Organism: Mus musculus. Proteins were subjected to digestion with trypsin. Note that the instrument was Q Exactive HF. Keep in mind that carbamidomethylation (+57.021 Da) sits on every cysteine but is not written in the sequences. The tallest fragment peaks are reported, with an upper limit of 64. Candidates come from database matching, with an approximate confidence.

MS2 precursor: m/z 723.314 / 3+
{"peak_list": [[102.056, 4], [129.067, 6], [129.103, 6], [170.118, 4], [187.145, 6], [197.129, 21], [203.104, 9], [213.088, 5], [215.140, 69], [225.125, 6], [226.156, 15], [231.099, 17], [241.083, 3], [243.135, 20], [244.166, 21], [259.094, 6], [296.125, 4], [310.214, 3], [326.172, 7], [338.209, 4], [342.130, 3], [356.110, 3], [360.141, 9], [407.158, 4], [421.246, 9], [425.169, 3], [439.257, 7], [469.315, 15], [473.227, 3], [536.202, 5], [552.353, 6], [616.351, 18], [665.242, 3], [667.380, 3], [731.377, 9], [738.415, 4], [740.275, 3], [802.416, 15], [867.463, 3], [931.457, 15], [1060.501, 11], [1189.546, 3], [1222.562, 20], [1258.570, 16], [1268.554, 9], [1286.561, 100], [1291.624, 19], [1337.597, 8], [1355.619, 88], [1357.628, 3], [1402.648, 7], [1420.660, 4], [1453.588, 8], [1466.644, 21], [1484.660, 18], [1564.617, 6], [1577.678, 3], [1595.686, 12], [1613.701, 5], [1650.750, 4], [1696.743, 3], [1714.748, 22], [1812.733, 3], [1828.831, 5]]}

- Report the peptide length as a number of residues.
  It has 18 residues.

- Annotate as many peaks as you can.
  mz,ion
244.166,y2 +PK
469.315,y4 +PK
616.351,y5 +M(+15.99)
731.377,y6 +D
802.416,y7 +A
931.457,y8 +E
1060.501,y9 +E
1189.546,y10 +E
1453.588,y12 +PS(+79.97)
1812.733,y15 +TEE
243.135,b2 +EI
129.103,y1-H2O
226.156,y2-H2O
552.353,y5-CH4SO
667.380,y6-CH4SO
738.415,y7-CH4SO
867.463,y8-CH4SO
1258.570,y11-H3PO4
1355.619,y12-H3PO4
1484.660,y13-H3PO4
1564.617,y13-H2O
1613.701,y14-H3PO4
1714.748,y15-H3PO4
225.125,b2-H2O
338.209,b3-H2O
439.257,b4-H2O
1268.554,b11-H3PO4
102.056,a1
215.140,a2
203.104,internal-TE-CO
213.088,internal-TE-H2O
231.099,internal-TE
241.083,internal-EE-H2O
259.094,internal-EE
342.130,internal-TEE-H2O
360.141,internal-TEE
473.227,internal-ITEE

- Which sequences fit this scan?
  #1 EIITEEPS(+79.97)EEEADM(+15.99)PKPK 90%

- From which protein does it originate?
  Nucleolar RNA helicase 2 (Ddx21, Q9JIK5), residues 111 to 128.

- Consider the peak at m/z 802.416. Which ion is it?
  m/z 802.416 is assigned as y7, that is, the last 7 residues (ADMPKPK), charge 1+.

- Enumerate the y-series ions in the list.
  y2, y4, y5, y6, y7, y8, y9, y10, y12 and y15.